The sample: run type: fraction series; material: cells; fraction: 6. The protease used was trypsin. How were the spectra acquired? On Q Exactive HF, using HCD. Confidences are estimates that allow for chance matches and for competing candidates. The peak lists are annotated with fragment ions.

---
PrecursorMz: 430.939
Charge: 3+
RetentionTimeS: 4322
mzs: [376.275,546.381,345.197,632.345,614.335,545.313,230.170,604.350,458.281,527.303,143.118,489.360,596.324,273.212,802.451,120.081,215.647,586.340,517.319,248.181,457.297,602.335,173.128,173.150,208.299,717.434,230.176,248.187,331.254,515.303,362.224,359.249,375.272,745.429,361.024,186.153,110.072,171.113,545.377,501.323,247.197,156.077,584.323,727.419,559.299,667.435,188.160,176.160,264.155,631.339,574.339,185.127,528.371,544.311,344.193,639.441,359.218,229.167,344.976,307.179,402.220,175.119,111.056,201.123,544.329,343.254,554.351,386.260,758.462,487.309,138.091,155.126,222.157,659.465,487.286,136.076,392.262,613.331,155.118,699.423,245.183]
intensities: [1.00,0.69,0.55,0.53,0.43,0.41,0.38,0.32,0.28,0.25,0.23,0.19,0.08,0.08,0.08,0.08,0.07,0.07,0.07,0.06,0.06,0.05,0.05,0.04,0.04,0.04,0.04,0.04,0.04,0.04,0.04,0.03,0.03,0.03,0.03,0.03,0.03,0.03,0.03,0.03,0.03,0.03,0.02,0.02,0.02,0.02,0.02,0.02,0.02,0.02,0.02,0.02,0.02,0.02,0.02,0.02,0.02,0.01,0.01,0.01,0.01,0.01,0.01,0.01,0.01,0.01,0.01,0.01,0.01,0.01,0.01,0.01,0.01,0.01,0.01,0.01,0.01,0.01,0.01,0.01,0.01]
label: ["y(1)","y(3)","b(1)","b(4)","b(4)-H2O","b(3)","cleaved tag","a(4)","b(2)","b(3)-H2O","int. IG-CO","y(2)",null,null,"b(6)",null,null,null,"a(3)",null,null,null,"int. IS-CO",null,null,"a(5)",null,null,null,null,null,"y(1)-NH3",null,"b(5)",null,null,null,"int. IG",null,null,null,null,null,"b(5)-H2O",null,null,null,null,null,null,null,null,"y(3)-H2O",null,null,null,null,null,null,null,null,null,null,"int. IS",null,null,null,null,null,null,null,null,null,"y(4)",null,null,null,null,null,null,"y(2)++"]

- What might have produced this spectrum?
  [TMT6plex]-DISSIGLK[TMT6plex] - secure

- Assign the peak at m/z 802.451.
  m/z: 802.451 | Ion: b(6) | Description: the first 6 residues (DISSIG), charge 1+

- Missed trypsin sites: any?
  None present.

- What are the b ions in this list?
  b1, b2, b3, b4, b5 and b6.

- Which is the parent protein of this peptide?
  Cullin-associated NEDD8-dissociated protein 1 (CAND1, Q86VP6), residues 104 to 111.